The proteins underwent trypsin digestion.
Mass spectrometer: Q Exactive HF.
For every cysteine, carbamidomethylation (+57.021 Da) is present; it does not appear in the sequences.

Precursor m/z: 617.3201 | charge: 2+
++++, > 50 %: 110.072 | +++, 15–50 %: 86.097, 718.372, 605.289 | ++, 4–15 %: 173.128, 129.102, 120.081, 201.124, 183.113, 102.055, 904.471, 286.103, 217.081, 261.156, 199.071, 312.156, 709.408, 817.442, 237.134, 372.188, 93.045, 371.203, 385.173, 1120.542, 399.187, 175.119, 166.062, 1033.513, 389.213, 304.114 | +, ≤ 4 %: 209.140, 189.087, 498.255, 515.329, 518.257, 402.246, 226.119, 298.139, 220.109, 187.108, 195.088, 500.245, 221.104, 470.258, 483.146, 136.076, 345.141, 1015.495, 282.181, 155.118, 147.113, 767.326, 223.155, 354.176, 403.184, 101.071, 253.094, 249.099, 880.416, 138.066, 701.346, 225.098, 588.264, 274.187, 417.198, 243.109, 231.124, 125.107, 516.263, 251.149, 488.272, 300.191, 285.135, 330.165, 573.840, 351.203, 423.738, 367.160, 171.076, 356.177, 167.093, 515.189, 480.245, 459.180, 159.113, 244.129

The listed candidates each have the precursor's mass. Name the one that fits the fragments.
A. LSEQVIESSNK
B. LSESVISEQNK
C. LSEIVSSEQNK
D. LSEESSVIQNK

B, namely LSESVISEQNK. b and y ion matches: 7 for A, 14 for B, 10 for C and 8 for D.

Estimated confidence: 0.99
Annotation: Imm-L/I 86.097; Imm-Q 101.071; Imm-E 102.055; y1-H2O+ 129.102; y1+ 147.113; SV-CO internal 159.113; a2+ 173.128; b2-H2O+ 183.113; SV internal 187.108; SE-CO internal 189.087; SE-H2O internal 199.071; b2+ 201.124; SE internal 217.081; QN internal 243.109; y2-NH3+ 244.129; y2+ 261.156; SVI-H2O internal 282.181; SES-H2O internal 286.103; SVI internal 300.191; SES internal 304.114; b3-H2O+ 312.156; b3+ 330.165; SEQ internal 345.141; y3-H2O+ 371.203; y3-NH3+ 372.188; y3+ 389.213; b4-H2O+ 399.187; SESV internal 403.184; b4+ 417.198; SEQN internal 459.180; a5+ 488.272; b5-H2O+ 498.255; y4-H2O+ 500.245; b5+ 516.263; y4+ 518.257; y5-NH3+ 588.264; y5+ 605.289; y6-NH3+ 701.346; y6+ 718.372; y7+ 817.442; y8+ 904.471; y9-H2O+ 1015.495; y9+ 1033.513; y10+ 1120.542